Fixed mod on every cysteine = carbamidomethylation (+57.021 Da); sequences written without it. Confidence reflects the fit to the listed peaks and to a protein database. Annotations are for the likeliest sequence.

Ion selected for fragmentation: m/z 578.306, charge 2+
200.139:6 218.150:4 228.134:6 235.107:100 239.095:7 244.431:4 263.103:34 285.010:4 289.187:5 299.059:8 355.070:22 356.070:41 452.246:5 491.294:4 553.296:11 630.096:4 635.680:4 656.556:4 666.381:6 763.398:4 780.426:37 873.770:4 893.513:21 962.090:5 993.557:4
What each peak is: 218.150: y(2) +AK, 289.187: y(3) +A, 452.246: y(4) +Y, 553.296: y(5) +T, 666.381: y(6) +L, 780.426: y(7) +N, 893.513: y(8) +L, 263.103: b(2) +DF, 200.139: y(2)-H2O, 763.398: y(7)-NH3, 235.107: a(2), 228.134: internal LN
Assignment: DFLNLTYAAK
How sure: secure
Modified residues: none | Chemical formula: C54H82N12O16 | Matched intensity: 68% | Bonds covered: 7 of 9 | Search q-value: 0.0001 | Protein: Nucleolar protein 6 (nol-6, Q95XY4) | Protein positions: 117-126 | Species: Caenorhabditis elegans | Measured neutral mass: 1154.597 Da | Residues the ladder does not order: D1-F2, A9-K10

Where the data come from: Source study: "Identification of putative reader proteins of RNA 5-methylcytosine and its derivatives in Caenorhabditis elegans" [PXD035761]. The sample was prepared from Caenorhabditis elegans. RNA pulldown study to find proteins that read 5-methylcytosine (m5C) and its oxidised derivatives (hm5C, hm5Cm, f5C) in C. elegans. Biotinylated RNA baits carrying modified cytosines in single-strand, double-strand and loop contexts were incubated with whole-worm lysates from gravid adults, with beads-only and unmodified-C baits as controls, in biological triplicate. Experimental condition: material: whole worm lysate, RNA bait pulldown; time: gravid adult; medium: NGM plates with E. coli HB101. Digested with trypsin. Acquired on Q Exactive. Multiply charged fragments may be listed at their singly charged m/z, since the data were charge-deconvoluted.